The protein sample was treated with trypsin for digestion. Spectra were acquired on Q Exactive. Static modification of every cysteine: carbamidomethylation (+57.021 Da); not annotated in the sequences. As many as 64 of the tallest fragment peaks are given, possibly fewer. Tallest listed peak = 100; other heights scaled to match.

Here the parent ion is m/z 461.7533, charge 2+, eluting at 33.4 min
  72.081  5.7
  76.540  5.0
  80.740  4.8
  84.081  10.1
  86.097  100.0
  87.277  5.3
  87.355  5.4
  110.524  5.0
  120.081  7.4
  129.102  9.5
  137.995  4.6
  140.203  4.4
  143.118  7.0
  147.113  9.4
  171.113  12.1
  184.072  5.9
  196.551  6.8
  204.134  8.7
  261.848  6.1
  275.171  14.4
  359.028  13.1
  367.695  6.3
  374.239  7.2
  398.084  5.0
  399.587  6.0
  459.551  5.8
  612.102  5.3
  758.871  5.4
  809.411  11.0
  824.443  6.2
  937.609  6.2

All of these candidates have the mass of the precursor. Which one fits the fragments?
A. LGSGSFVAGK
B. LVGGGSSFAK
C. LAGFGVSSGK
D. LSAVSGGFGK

Option A: LGSGSFVAGK. Matched fragment ions of the b and y series: 6 for A, 2 for B, 3 for C and 3 for D.

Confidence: high, 99%
Peak identities: immonium L/I = 86.097 | y3 = 275.171 | b2 = 171.113 | y9 = 809.411 | immonium K-NH3 = 84.081 | y1-H2O = 129.102 | y1 = 147.113 | y2 = 204.134 | immonium F = 120.081 | y4 = 374.239 | a2 = 143.118 | y8-H2O²⁺ = 367.695 | immonium V = 72.081